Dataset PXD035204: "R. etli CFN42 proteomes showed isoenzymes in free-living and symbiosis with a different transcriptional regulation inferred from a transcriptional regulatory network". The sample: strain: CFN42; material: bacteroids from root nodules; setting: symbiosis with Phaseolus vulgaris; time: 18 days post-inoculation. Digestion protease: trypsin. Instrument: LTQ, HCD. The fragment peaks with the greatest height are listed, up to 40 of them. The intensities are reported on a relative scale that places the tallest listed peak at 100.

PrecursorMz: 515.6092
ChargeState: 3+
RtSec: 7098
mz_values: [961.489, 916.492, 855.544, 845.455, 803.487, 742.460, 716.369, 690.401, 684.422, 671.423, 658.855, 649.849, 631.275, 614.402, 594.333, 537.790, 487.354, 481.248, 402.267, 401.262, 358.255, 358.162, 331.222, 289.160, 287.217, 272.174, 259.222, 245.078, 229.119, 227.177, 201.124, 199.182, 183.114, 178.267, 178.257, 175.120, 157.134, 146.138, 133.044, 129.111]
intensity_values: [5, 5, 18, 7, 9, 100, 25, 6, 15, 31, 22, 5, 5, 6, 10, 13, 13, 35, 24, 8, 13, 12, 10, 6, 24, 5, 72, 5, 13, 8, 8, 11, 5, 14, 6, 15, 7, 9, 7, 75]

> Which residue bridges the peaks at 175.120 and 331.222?
With a residue mass of 156.101, arginine (R) matches the gap of 156.102.

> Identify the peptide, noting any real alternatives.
{"LDELIPEFAADRR": "99%"}

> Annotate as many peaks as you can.
175.12	y1
331.22	y2
961.49	y8
481.25	y8^2
537.79	y9^2
594.33	y10^2
658.86	y11^2
716.37	y12^2
229.12	b2
358.16	b3
649.85	y11-18^2
201.12	a2
631.28	internal PEFAAD

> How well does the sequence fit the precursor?
+4.1 ppm, based on a calculated m/z of 515.6071.

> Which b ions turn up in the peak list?
b2 and b3.